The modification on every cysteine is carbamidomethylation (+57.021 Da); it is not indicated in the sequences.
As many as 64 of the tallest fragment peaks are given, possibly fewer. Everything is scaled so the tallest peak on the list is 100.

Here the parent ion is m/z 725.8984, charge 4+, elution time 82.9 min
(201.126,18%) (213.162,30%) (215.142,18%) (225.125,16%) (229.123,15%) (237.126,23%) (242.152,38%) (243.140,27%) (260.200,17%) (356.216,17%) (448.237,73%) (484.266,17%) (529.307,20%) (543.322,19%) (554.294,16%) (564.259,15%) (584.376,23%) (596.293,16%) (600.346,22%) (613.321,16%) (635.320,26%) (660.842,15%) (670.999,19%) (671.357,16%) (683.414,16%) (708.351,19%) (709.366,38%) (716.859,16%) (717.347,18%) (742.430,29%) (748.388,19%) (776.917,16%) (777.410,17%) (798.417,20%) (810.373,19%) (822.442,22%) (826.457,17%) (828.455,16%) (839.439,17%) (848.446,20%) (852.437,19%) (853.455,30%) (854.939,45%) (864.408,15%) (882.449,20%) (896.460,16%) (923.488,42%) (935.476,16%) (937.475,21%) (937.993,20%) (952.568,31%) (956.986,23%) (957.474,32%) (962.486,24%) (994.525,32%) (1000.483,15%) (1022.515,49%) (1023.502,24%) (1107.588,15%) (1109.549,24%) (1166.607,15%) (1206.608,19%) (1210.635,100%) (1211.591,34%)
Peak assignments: no ion series assigned
Possible sequences: unassigned
Neutral mass: 2899.564 Da

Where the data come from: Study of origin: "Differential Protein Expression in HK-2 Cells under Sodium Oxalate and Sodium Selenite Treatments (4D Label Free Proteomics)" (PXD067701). The sample was sourced from Homo sapiens. Human proximal tubular HK-2 cells were exposed to sodium oxalate (with sodium selenite also studied) to investigate oxalate-induced injury and ferroptosis by label-free proteomics. These runs hold untreated HK-2 cells and sodium oxalate-treated cells, three replicates each. Conditions of this sample: strain: HK-2; material: cells; treatment: sodium oxalate. The enzyme used for digestion was trypsin. Fragment spectra were generated by HCD and measured on Q Exactive.